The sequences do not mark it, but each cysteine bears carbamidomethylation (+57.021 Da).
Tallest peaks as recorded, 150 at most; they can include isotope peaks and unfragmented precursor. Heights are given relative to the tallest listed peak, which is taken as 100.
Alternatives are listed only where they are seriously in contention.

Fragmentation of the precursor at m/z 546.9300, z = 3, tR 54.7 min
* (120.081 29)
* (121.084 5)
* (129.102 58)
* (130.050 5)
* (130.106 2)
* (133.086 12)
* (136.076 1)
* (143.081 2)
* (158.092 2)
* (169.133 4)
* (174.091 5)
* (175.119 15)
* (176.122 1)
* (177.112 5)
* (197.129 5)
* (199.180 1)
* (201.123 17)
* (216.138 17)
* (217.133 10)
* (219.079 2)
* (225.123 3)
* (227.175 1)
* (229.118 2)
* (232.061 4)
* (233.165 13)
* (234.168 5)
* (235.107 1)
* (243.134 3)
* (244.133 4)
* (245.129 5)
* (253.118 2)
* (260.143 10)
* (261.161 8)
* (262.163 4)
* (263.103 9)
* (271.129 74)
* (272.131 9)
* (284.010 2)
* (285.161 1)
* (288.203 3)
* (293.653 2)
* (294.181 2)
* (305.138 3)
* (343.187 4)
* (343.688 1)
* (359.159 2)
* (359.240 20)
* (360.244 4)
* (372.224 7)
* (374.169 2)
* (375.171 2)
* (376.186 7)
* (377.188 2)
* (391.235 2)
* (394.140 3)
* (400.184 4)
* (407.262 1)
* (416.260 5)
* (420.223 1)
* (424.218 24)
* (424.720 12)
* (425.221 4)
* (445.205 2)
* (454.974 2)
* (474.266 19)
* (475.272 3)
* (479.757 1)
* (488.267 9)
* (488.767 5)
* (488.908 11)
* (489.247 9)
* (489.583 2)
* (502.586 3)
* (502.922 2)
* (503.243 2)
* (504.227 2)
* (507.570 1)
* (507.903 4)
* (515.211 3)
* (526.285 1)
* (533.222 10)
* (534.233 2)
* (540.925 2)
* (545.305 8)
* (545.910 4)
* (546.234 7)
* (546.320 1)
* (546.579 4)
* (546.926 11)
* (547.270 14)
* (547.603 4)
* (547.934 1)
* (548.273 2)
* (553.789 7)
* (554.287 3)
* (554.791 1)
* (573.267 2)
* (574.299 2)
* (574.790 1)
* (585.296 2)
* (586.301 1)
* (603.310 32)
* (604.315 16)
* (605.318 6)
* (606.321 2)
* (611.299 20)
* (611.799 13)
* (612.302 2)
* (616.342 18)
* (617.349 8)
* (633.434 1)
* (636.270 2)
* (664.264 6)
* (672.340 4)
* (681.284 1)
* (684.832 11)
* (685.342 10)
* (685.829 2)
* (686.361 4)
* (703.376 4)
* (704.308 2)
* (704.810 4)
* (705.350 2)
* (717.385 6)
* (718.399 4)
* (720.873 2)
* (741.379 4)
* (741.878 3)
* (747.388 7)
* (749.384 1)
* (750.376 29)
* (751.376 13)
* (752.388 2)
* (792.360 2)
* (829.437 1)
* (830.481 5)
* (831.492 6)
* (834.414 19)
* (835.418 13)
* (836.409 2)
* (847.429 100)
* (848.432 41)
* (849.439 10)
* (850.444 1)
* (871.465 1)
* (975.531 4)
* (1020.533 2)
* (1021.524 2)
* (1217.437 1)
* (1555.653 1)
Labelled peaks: y1 +R (175.119); y2 +L (288.203); y3 +A (359.240); y4 +D (474.266); y5 +E (603.310); y6 +F (750.376); y7 +P (847.429); y7++ (424.218); y8 +K (975.531); y8++ (488.267); y9++ +M (553.789); y10++ +D (611.299); y11++ +F (684.832); y12++ +L (741.379); b2 +(ac)-DL (271.129); b4 +FD (533.222); b5 +M (664.264); b6 +K (792.360); b7++ +P (445.205); y1-NH3 (158.092); y5-H2O (585.296); y8-NH3++ (479.757); b2-H2O (253.118); b3-H2O (400.184); b4-H2O (515.211); a1 (130.050); a2 (243.134); a5 (636.270); p-H2O+++ (540.925); internal PF-CO (217.133); internal LF-CO (233.165); internal FD-CO (235.107); internal PF (245.129); internal MK (260.143); internal LF (261.161); internal FD (263.103); internal PFE (374.169); internal DMK (375.171); internal LFD (376.186); internal FDM (394.140); imm F (120.081); imm F iso1 (121.084); y1 iso1 (176.122); internal LF-CO iso1 (234.168); b2 iso1 (272.131); y3 iso1 (360.244); internal LFD iso1 (377.188); y7++ iso1 (424.720); y7++ iso2 (425.221); y4 iso1 (475.272); y8++ iso1 (488.767); y9++ iso1 (554.287); y9++ iso2 (554.791); y5 iso1 (604.315); y5 iso2 (605.318); y5 iso3 (606.321); y10++ iso1 (611.799); y10++ iso2 (612.302); y12++ iso1 (741.878); y6 iso1 (751.376); y7 iso1 (848.432); y7 iso2 (849.439); y7 iso3 (850.444)
Sequence: (ac)-DLFDMKPFEDALR
Match probability: 0.99
Modified residues: acetylation on the N-terminus | Molecular formula: C74H111N17O23S | Calculated monoisotopic mass: 1637.7759 Da | Intensity explained: 62% | Cleavages seen: 12 of 12 | Species: Homo sapiens

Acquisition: Source organism: Homo sapiens. Enzymatic digestion was performed using trypsin. Precursors were fragmented using HCD.